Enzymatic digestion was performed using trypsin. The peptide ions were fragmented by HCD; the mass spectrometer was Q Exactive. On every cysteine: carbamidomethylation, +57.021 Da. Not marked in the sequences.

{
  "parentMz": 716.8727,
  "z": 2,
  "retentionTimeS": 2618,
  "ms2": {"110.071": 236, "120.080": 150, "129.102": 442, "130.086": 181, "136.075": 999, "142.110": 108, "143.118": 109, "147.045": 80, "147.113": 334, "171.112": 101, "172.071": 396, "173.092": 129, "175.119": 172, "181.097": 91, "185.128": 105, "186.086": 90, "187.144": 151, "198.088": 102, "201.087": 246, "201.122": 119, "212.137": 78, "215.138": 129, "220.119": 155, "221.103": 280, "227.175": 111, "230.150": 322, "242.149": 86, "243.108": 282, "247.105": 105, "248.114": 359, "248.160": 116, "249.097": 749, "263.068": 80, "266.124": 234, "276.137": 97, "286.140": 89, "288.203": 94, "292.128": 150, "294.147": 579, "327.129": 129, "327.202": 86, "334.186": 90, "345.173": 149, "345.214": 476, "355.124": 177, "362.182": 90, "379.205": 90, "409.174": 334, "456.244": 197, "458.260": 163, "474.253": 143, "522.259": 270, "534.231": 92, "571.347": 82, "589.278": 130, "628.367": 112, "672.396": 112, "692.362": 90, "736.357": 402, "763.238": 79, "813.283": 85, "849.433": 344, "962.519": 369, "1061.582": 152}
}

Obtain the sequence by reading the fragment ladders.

The precursor has m/z 716.8727 and charge 2+, which gives a neutral mass of 1431.731 Da.

Start at 19.018 (water plus a proton) and follow the y series from the C-terminus:
y1 147.113: +128.095 = K
y2 248.160: +101.047 = T
y3 345.214: +97.054 = P
y4 474.253: +129.039 = E
y5 589.278: +115.025 = D
y6 736.357: +147.079 = F
y7 849.433: +113.076 = L/I
y8 962.519: +113.086 = L/I
y9 1061.582: +99.063 = V
Remaining mass between the last y ion and MH+: 371.16 = an unresolved gap

b series from the N-terminal end, starting value H+ (1.007):
b2 172.071: +171.064 = a gap (could be G + N, in either order)
b3 243.108: +71.037 = A

Across the two ladders, b 243.108 to the complement of y 1061.582: 129.06 = E

From these steps alone: <gap 171.064>AEVLLFDEPTK. I and L are not distinguished.

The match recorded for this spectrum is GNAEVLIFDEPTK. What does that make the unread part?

GN accounts for the 171.064 gap (calc. 171.064).
Whole peptide: calculated 1431.725 Da, measured 1431.731.

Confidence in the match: secure, 99%
Peak identities:
* 120.08 = immonium F
* 129.10 = y1-H2O
* 130.09 = y1-NH3
* 147.11 = y1
* 172.07 = b2
* 230.15 = y2-H2O
* 243.11 = b3
* 248.16 = y2
* 327.20 = y3-H2O
* 345.21 = y3
* 355.12 = b4-NH3
* 456.24 = y4-H2O
* 474.25 = y4
* 589.28 = y5
* 736.36 = y6
* 849.43 = y7
* 962.52 = y8
* 1061.58 = y9